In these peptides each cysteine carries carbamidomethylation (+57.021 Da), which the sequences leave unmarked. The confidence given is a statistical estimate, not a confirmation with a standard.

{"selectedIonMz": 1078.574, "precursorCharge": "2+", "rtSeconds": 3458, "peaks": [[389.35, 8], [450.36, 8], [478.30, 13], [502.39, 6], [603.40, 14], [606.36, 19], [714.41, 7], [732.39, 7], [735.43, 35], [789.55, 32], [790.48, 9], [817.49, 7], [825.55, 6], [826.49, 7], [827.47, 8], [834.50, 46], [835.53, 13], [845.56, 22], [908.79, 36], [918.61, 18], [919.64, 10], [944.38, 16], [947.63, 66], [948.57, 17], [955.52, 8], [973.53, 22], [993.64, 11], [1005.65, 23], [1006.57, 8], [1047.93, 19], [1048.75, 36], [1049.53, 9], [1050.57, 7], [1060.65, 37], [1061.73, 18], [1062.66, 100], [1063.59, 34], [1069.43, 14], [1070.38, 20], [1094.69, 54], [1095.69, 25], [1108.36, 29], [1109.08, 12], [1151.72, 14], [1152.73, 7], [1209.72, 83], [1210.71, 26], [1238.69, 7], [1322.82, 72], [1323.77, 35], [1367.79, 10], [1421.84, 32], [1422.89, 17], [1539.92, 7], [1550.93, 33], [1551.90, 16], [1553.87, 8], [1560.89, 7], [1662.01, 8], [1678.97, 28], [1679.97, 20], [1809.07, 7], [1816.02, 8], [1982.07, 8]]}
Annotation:
| m/z | ion |
|---|---|
| 389.35 | y3 |
| 502.39 | y4 |
| 603.40 | y5 |
| 732.39 | y6 |
| 789.55 | y7 |
| 918.61 | y8 |
| 1005.65 | y9 |
| 1062.66 | y10 |
| 1209.72 | y11 |
| 1322.82 | y12 |
| 1421.84 | y13 |
| 1550.93 | y14 |
| 1678.97 | y15 |
| 1816.02 | y16 |
| 908.79 | y16^2 |
| 944.38 | y17^2 |
| 993.64 | y18^2 |
| 478.30 | b5 |
| 606.36 | b6 |
| 735.43 | b7 |
| 834.50 | b8 |
| 947.63 | b9 |
| 1094.69 | b10 |
| 1151.72 | b11 |
| 1238.69 | b12 |
| 1367.79 | b13 |
| 1553.87 | b15 |
| 1982.07 | b19 |
| 714.41 | y6-H2O |
| 1662.01 | y15-NH3 |
| 817.49 | b8-NH3 |
| 450.36 | a5 |
| 1069.43 | precursor-H2O^2 |
| 790.48 | y7 isotope |
| 835.53 | b8 isotope |
| 948.57 | b9 isotope |
| 1006.57 | y9 isotope |
| 1063.59 | y10 isotope |
| 1095.69 | b10 isotope |
| 1152.73 | b11 isotope |
| 1210.71 | y11 isotope |
| 1323.77 | y12 isotope |
| 1422.89 | y13 isotope |
| 1551.90 | y14 isotope |
| 1679.97 | y15 isotope |
Top hit: GLVAHQEVLFGSEGETLTIR - secure, 99%
Formula: C95H154N26O31 | Cleavages seen: 17 of 19 | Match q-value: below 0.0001 | Measured neutral mass: 2155.133 Da | Residues the ladder does not order: G1-L2, T18-I19

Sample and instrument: Sample species: Cutibacterium granulosum DSM 20700. Digestion: trypsin. Acquisition details: instrument Orbitrap Fusion Lumos, fragmentation CID. Fragment m/z values are accurate only to about 0.5.